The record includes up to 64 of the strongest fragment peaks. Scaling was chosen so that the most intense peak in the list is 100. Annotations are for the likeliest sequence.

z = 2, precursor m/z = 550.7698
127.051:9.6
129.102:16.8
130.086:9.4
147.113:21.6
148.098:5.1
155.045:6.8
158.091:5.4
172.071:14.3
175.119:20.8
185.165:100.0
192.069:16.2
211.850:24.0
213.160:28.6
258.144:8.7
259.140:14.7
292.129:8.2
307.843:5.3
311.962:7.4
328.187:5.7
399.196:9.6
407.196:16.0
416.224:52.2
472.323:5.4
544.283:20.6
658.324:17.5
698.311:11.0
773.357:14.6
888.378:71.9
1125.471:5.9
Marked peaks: 158.091 = y1-17; 172.071 = NG internal; 175.119 = y1; 185.165 = a2; 213.160 = b2; 328.187 = b3; 399.196 = y4-17; 416.224 = y4; 544.283 = y6; 658.324 = y7; 773.357 = y8; 888.378 = y9
Assignment: LVDDNGAPSGR
Assignment confidence: 99%
Close rivals: none close
Chemical formula: C44H73N15O18
Precursor mass error: -0.7 ppm
Explained intensity: 65%
From protein: Uncharacterized ATP-dependent helicase YprA (yprA, P50830)
Residues: 242-252
Neutral mass: 1099.525 Da
Order not fixed by the main ion series: L1-V2, G6-A7, P8-G10

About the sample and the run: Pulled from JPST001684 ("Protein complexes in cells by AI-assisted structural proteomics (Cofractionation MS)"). The sample material stems from Bacillus subtilis subsp. subtilis str. 168. Sample details: strain: 168. Proteolysis was carried out with trypsin. The instrument used was Q Exactive.